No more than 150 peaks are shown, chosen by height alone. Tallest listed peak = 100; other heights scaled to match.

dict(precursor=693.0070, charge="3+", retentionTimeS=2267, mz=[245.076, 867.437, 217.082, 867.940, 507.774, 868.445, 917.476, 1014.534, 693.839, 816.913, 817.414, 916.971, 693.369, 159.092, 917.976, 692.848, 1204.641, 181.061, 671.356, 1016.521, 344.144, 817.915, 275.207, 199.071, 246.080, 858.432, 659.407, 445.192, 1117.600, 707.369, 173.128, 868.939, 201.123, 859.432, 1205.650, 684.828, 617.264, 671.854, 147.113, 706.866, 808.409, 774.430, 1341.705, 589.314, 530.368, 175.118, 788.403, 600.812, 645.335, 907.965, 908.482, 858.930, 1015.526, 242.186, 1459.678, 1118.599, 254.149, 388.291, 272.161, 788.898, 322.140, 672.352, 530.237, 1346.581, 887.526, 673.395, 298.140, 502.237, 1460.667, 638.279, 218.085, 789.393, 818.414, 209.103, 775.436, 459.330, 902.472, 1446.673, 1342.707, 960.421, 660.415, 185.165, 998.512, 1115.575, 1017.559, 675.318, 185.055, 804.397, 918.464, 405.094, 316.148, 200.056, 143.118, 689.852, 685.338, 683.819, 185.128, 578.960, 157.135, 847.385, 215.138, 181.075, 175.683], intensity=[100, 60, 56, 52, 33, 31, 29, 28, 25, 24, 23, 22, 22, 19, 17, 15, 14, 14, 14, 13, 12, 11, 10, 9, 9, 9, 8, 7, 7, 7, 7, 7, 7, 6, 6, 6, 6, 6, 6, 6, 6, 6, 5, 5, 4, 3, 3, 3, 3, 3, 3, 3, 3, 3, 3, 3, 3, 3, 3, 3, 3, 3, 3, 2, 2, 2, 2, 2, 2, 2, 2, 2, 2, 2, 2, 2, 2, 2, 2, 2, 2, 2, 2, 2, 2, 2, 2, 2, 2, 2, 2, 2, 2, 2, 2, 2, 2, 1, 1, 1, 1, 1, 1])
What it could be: {"DEVTGYAHSTEIDEAALKK": 0.99}
Modifications: none
Elemental formula: C89H141N23O34
Calculated mass: 2076.0011 Da
Protein match: Metalloprotease TldD (Pden_4322, A1BA42)
Taxon: Paracoccus denitrificans
Observed mass: 2075.999 Da
Residues the ladder does not order: D1-E2, T10-E11
Ions assigned: 245.076 is b2; 867.437 is y16²⁺; 217.082 is a2; 867.940 is y16²⁺ M+1; 868.445 is y16²⁺ M+2; 917.476 is y17²⁺ M+1; 816.913 is y15²⁺; 817.414 is y15²⁺ M+1; 916.971 is y17²⁺; 917.976 is y17²⁺ M+2; 1204.641 is y11; 671.356 is y12²⁺; 344.144 is b3; 817.915 is y15²⁺ M+2; 275.207 is y2; 246.080 is b2 M+1; 858.432 is y16-H2O²⁺; 659.407 is y6; 445.192 is b4; 1117.600 is y10; 707.369 is y13²⁺ M+1; 173.128 is internal-VT-CO; 868.939 is y16²⁺ M+3; 201.123 is internal-VT; 1205.650 is y11 M+1; 671.854 is y12²⁺ M+1; 147.113 is y1; 706.866 is y13²⁺; 774.430 is y7; 1341.705 is y12; 530.368 is y5; 788.403 is y14²⁺; 907.965 is y17-H2O²⁺; 858.930 is y16-H2O²⁺ M+1; 242.186 is internal-LK; 1118.599 is y10 M+1; 388.291 is y3; 788.898 is y14²⁺ M+1; 322.140 is internal-TGY; 672.352 is y12²⁺ M+2; 887.526 is y8; 218.085 is a2 M+1; 789.393 is y14²⁺ M+2; 818.414 is y15²⁺ M+3; 209.103 is internal-AH; 775.436 is y7 M+1; 459.330 is y4; 1342.707 is y12 M+1; 660.415 is y6 M+1; 316.148 is a3; 185.128 is internal-AL; 157.135 is internal-AL-CO
Probably co-isolated: GLTVNDNNVALTR (2+, m/z 693.87): 175.118 is y1; 272.161 is b3; 673.395 is y6; 902.472 is y8; 1115.575 is y10

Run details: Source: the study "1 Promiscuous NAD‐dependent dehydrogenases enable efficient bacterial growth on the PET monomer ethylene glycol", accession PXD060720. The sample is from Paracoccus denitrificans SD1. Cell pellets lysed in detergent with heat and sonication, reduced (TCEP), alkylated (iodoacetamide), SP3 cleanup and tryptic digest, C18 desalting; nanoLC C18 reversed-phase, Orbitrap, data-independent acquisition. Sample conditions: material: cells. The proteins were cleaved with trypsin. Fragmentation by HCD; spectra measured on Orbitrap Exploris 480.